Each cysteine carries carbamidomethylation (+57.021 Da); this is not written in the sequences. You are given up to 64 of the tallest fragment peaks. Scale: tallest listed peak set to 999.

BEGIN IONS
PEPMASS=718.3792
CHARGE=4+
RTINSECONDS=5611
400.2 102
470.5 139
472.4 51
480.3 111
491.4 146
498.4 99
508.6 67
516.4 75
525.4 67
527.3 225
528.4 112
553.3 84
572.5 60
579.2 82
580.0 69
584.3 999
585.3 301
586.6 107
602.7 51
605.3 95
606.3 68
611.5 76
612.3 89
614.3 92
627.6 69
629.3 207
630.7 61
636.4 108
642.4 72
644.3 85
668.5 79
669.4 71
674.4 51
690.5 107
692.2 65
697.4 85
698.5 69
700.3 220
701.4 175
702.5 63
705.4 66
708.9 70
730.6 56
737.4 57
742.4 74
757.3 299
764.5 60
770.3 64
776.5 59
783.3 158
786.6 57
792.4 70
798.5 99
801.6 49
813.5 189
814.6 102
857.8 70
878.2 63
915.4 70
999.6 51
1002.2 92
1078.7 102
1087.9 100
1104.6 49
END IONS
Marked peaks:
m/z 527.3: y5+
m/z 584.3: y6+ +G
m/z 697.4: y7+ +L
m/z 798.5: y8+ +T
m/z 629.3: b6+
m/z 915.4: b9+ +TGQ
m/z 757.3: b14++
m/z 813.5: b15++ +L
m/z 1078.7: b21-H2O++
m/z 585.3: y6+ 13C
Potential peptides: {"EEGTVITGQNQLQNLGDFGATLGGPILK": "fairly high, 90%"}
Bond coverage: 8 of 27; Precursor neutral mass: 2869.488 Da; Stretches of unproven order: E1-I6, T7-Q9, N10-N14, G16-A20, G24-K28

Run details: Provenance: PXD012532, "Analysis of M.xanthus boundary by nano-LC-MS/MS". Organism(s): Myxococcus xanthus DK 1622. The sample: strain: DK1622; material: colony cells from interaction zone; medium: CTT agar (1.5%); pairing: wild type with wild type (non-boundary); genotype: wild type. Proteolysis: trypsin. Instrument: LTQ Orbitrap Velos, CID. Fragment masses are of low resolution, good to about 0.5 m/z.